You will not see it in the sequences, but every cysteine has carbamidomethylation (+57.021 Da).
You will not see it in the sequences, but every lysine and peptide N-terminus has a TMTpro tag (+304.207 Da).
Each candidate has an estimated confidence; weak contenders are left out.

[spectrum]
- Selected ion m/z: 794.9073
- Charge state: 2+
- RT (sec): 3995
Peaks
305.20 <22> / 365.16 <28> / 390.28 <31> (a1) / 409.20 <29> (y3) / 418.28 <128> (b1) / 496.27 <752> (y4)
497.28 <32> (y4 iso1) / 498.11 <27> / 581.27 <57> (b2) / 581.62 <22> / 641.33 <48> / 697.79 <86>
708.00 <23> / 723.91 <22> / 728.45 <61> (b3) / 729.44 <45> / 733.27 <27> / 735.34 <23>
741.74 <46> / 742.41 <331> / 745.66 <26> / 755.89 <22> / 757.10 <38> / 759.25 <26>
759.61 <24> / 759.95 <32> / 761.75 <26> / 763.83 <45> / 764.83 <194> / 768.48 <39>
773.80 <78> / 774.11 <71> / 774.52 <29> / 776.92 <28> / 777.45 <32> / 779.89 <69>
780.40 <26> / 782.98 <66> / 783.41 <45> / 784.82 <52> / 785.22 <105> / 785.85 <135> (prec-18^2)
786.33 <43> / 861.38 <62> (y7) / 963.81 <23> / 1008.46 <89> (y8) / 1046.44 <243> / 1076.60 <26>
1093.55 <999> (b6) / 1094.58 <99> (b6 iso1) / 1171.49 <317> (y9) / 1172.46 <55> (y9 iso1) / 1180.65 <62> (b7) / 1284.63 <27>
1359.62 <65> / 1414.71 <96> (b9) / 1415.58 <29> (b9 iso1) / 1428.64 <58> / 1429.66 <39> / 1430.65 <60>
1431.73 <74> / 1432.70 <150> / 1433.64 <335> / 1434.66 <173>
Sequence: LYFSYDSPHR
Confidence: 0.99
Runners-up: none found
Modifications: only the fixed ones
Monoisotopic mass: 1587.8006 Da
Matched intensity: 49%
Observed mass: 1587.800 Da
Stretches of unproven order: S4-D6, P8-H9

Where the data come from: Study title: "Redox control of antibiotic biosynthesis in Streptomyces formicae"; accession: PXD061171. organism=Streptomyces formicae. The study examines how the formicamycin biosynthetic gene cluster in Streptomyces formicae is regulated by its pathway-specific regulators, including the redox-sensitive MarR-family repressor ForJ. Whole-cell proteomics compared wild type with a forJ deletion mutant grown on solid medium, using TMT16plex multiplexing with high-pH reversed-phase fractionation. Sample conditions: material: whole-cell biomass; medium: SFM agar; time: 5 days growth. The protease used was trypsin. Fragmentation by CID; spectra measured on Orbitrap Eclipse. The fragment scans are low resolution (about ±0.5 m/z).